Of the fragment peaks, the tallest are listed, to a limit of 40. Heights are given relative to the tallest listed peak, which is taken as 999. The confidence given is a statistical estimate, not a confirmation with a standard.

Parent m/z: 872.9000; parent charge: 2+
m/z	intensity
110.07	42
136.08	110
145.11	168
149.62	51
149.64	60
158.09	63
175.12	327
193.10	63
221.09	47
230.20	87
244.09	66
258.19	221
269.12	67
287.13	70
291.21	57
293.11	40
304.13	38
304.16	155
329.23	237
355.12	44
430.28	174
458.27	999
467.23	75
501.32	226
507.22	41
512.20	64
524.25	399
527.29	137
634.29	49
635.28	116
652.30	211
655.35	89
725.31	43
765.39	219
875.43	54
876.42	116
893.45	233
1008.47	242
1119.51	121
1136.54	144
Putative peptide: [iTRAQ4plex]-LAEC[Trioxidation]QDQLQGYER [very likely]
Calculated mass: 1743.7856 Da | Explained intensity: 84% | Cleavages seen: 12 of 12 | Precursor neutral mass: 1743.785 Da | Residues the ladder does not order: none
Peak identities:
110.07	42	?
136.08	110	imm Y
145.11	168	cleaved tag
149.62	51	?
149.64	60	?
158.09	63	y_1-NH3
175.12	327	y_1
193.10	63	int. GY-CO
221.09	47	int. GY
230.20	87	a_1
244.09	66	int. QD
258.19	221	b_1
269.12	67	?
287.13	70	y_2-NH3
291.21	57	?
293.11	40	int. YE
304.13	38	?
304.16	155	y_2
329.23	237	b_2
355.12	44	?
430.28	174	a_3
458.27	999	b_3
467.23	75	y_3
501.32	226	?
507.22	41	y_4-NH3
512.20	64	?
524.25	399	y_4
527.29	137	?
634.29	49	y_5-H2O
635.28	116	y_5-NH3
652.30	211	y_5
655.35	89	?
725.31	43	?
765.39	219	y_6
875.43	54	y_7-H2O
876.42	116	y_7-NH3
893.45	233	y_7
1008.47	242	y_8
1119.51	121	y_9-NH3
1136.54	144	y_9

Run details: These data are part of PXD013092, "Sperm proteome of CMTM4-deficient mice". Organism: Mus musculus. Recorded for this sample: material: sperm; itraq mix: Cmtm4 knockout and wild type. Digestion of the proteins employed trypsin. Spectra from Q Exactive.